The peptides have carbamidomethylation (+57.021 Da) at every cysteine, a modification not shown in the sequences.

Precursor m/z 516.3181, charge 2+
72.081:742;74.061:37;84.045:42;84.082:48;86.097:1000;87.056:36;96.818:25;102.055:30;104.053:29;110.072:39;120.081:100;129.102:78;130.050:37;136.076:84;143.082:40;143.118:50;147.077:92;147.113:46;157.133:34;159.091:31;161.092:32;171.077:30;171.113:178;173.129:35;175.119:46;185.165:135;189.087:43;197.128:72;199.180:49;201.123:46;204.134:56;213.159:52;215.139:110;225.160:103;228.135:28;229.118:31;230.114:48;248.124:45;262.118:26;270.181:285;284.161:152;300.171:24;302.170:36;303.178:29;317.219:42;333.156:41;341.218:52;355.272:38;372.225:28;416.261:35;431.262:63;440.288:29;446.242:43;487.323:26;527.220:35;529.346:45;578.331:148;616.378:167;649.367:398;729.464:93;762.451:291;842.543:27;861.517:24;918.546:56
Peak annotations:
immonium V 72.081
immonium K-NH3 84.082
immonium L/I 86.097
immonium N 87.056
immonium F 120.081
y1-H2O 129.102
a2 143.118
y1 147.113
b2 171.113
int(VI-CO) 185.165
y2 204.134
int(VI) 213.159
int(NL) 228.135
int(FN) 262.118
b3 270.181
y3 317.219
int(AFN) 333.156
int(GVIA) 341.218
y4 431.262
int(IAFN) 446.242
y5 578.331
y6 649.367
y7 762.451
y8 861.517
y9 918.546
Leading candidate: LGVIAFNLGK
Chance of being right: 0.99
Modifications: none; Molecular formula: C49H82N12O12; Error: +4.0 ppm; Cleavages seen: 9 of 9; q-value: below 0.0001; Protein: Cysteine desulfurase (sufS, Q7ADI4); Residues: 332-341; Stretches of unproven order: none

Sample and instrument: Sampled organism(s): Escherichia coli. Benchmark for protein-based stable isotope probing (Protein-SIP) algorithms. Escherichia coli was grown to near-complete labeling on M9 glucose in which 1% or 10% of the glucose was single-carbon (13C2) or fully labeled (13C1-6) 13C glucose, in triplicate cultures. Labeled cells were then mixed with unlabeled cells at fixed ratios (50% to 99% unlabeled) to test quantification of partial labeling. The sample: strain: K-12; material: cell pellet; medium: M9 minimal medium with glucose. Digestion enzyme: trypsin. MS2 spectra: HCD, acquired on Q Exactive Plus.